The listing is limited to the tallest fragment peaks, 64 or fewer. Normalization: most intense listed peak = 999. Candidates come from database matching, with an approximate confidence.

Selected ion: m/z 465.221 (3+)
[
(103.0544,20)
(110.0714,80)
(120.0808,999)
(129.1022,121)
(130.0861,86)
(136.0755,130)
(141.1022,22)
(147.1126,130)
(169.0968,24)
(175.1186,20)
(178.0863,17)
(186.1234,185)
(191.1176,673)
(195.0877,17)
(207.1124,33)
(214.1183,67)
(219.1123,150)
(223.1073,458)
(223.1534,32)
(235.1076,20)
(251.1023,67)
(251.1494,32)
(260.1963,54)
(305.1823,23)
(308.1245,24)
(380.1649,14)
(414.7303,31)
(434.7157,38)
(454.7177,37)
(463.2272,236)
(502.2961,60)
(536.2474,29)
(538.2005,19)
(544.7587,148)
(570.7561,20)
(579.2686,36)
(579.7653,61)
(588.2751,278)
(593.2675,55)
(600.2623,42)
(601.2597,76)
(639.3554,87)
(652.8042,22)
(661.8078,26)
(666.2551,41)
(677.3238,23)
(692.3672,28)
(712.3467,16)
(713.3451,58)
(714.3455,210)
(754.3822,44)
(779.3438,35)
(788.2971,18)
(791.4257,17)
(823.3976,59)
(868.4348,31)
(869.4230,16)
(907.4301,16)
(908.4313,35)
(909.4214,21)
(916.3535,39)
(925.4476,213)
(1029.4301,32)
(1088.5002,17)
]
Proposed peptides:
  AFSYGNDHNQLK (99%)
Modified residues: none; Calculated monoisotopic mass: 1392.6422 Da; Matched intensity: 76%; Backbone bonds with an ion: 10 of 11; Source protein: alpha-amylase (NEZAVI_LOCUS2885, A0A9P0EDS8); Protein's organism: Nezara viridula; Residues whose order the peaks leave open: N9-Q10
Fragment annotation: 110.07 (imm. H), 120.08 (imm. F), 129.10 (y1-H2O), 130.09 (y1-NH3), 136.08 (imm. Y), 147.11 (y1), 191.12 (a2), 207.11 (internal-FS-CO), 219.11 (b2), 223.11 (internal-SY-CO), 235.11 (internal-FS), 251.10 (internal-SY), 260.20 (y2), 308.12 (internal-SYG), 380.16 (internal-HNQ), 434.72 (y7^2), 454.72 (y8-NH3^2), 463.23 (y8^2), 502.30 (y4), 536.25 (y9-NH3^2), 544.76 (y9^2), 579.27 (y10-H2O^2), 579.77 (y10-NH3^2), 588.28 (y10^2), 639.36 (y5), 652.80 (y11-H2O^2), 661.81 (y11^2), 754.38 (y6), 907.43 (y8-H2O), 925.45 (y8), 1088.50 (y9)

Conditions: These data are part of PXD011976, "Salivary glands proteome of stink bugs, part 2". Biological source: Nezara viridula. For digestion, trypsin was used. Mass spectrometer used: Q Exactive Plus.